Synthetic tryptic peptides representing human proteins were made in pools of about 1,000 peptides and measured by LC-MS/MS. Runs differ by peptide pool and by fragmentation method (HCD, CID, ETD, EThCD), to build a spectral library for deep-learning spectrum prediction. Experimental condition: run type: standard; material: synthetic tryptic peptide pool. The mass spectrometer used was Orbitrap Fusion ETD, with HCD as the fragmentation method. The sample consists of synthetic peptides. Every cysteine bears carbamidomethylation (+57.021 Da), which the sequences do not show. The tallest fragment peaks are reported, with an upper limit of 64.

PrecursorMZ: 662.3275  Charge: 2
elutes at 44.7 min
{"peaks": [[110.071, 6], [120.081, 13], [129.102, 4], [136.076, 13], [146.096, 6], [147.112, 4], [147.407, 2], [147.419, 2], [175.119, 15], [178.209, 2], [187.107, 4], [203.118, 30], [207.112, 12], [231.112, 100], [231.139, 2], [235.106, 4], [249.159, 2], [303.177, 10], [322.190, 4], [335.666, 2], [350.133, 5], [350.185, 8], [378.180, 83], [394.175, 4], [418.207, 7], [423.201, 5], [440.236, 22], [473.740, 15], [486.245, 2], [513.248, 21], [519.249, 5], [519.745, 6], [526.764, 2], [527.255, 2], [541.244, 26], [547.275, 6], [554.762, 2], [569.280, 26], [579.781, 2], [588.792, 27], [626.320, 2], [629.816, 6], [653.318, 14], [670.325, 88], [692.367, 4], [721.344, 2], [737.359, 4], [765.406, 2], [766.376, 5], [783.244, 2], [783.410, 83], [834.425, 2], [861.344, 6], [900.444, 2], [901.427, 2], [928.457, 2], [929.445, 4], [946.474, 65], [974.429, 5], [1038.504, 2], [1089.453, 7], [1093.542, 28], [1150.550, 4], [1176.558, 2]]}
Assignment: unidentified